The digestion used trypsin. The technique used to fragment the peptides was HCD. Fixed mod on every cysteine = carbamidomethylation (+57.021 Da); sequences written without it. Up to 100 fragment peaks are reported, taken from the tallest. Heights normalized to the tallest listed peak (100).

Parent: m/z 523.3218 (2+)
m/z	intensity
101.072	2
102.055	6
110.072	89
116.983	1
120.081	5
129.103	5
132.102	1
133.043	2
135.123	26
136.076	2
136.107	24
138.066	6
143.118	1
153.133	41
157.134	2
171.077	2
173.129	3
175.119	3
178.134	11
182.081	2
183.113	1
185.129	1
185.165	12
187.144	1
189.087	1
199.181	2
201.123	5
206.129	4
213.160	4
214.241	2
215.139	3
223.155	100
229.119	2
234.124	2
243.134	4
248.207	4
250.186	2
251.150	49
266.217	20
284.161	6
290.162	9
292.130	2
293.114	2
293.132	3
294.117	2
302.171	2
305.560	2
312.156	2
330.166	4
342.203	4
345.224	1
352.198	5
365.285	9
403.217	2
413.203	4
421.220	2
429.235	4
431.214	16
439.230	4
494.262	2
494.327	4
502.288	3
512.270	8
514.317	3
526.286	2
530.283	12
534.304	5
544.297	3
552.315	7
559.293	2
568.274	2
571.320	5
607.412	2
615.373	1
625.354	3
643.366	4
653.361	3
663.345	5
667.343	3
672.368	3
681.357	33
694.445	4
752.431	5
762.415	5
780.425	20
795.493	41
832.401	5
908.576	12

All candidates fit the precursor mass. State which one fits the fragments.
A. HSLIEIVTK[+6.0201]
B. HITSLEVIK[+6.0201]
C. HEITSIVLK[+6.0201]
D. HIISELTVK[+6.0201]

Option B: HITSLEVIK[+6.0201].

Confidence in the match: 99%
Peak assignments:
y1: 153.133
y2: 266.217
y3: 365.285
y4: 494.327
y5: 607.412
y6: 694.445
y7: 795.493
y8: 908.576
b2: 251.150
b3: 352.198
b4: 439.230
b5: 552.315
b6: 681.357
b7: 780.425
y1-H2O: 135.123
y1-NH3: 136.107
y2-H2O: 248.207
b4-H2O: 421.220
b5-H2O: 534.304
b6-H2O: 663.345
b7-H2O: 762.415
a2: 223.155
a6: 653.361
a7: 752.431
precursor-H2O++: 514.317
internal TS-H2O: 171.077
internal SL-CO: 173.129
internal SL-H2O: 183.113
internal VI-CO: 185.165
internal IT-CO: 187.144
internal TS: 189.087
internal SL: 201.123
internal VI: 213.160
internal IT: 215.139
internal EV: 229.119
internal LE: 243.134
internal ITS-H2O: 284.161
internal ITS: 302.171
internal SLE-H2O: 312.156
internal SLE: 330.166
internal LEV: 342.203
internal SLEV: 429.235
internal TSLE: 431.214
imm E: 102.055
imm H: 110.072